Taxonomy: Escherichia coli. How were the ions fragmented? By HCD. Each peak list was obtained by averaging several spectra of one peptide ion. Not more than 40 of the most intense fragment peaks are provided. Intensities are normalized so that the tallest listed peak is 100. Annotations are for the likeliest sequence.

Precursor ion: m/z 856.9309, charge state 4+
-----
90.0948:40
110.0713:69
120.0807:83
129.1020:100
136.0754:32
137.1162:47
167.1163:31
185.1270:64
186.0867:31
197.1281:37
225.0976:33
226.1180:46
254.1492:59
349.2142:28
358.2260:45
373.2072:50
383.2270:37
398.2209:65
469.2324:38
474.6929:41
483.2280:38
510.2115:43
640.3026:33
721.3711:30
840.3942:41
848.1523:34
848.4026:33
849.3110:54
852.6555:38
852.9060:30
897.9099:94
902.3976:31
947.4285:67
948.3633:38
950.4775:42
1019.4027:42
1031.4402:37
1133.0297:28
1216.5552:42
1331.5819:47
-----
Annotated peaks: 721.3711 -> y6+, 950.4775 -> y8+, 398.2209 -> y10+++, 129.1020 -> y1-H2O+, 852.6555 -> parent-NH3++++, 110.0713 -> immonium H, 120.0807 -> immonium F, 852.9060 -> parent-NH3++++ isotope
Best candidate: NLPWTLKSHHEDADGVALTFELTQSEETKK [about even]